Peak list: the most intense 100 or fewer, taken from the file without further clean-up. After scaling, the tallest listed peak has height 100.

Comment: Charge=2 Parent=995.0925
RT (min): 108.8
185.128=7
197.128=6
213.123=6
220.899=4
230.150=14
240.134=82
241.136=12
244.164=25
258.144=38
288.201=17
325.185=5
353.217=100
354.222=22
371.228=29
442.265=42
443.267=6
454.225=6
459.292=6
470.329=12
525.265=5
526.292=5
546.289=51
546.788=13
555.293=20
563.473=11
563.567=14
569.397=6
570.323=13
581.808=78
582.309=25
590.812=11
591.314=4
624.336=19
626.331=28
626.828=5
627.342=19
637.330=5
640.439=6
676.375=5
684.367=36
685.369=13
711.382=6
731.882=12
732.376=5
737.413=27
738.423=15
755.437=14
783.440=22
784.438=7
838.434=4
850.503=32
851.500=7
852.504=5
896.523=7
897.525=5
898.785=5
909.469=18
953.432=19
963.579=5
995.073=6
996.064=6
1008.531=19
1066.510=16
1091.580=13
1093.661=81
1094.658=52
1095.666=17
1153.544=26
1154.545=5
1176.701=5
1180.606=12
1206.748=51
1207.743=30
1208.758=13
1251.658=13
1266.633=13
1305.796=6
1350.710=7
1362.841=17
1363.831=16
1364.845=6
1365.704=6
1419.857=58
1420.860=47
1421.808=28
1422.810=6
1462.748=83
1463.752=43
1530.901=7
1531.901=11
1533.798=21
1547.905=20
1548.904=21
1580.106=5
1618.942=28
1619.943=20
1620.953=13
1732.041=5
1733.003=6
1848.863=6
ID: GVTIAQGGVLPN(+0.98)IQAVLLPK (0.60); alternatively GVTIAQGGVLPNIQ(+0.98)AVLLPK (0.40)
Positional isomers that this scan does not fully resolve.
Neutral mass: 1988.170 Da
Labelled peaks (best match): y2+ at 244.164 | y4+ at 470.329 | y5+ at 569.397 | y6+ at 640.439 | y10+ at 1093.661 | y11+ at 1206.748 | y12+ at 1305.796 | y13+ at 1362.841 | y14+ at 1419.857 | y15+ at 1547.905 | y16+ at 1618.942 | y17+ at 1732.041 | b3+ at 258.144 | b4+ at 371.228 | b5+ at 442.265 | b6+ at 570.323 | b7+ at 627.342 | b8+ at 684.367 | b9+ at 783.440 | b10+ at 896.523 | y15-NH3+ at 1530.901 | b3-H2O+ at 240.134 | b4-H2O+ at 353.217 | b12-NH3+ at 1091.580 | a3+ at 230.150 | a9+ at 755.437 | int. IA at 185.128 | int. PN(+0.98)IQ at 454.225 | int. PN(+0.98)IQA at 525.265 | int. PN(+0.98)IQAV at 624.336 | b3-H2O+ iso1 at 241.136 | b4-H2O+ iso1 at 354.222 | b5+ iso1 at 443.267 | b8+ iso1 at 685.369 | b9+ iso1 at 784.438 | b10+ iso1 at 897.525 | y10+ iso1 at 1094.658 | y10+ iso2 at 1095.666 | y11+ iso1 at 1207.743 | y14+ iso1 at 1420.860 | y15-NH3+ iso1 at 1531.901 | y15+ iso1 at 1548.904 | y16+ iso1 at 1619.943 | y16+ iso2 at 1620.953

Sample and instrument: Sample: Homo sapiens. Sample conditions: strain: NB4; material: cells; medium: RPMI-1640; method: label-free nanoLC-MS/MS, Q Exactive, Top10 HCD. Frag. method: HCD.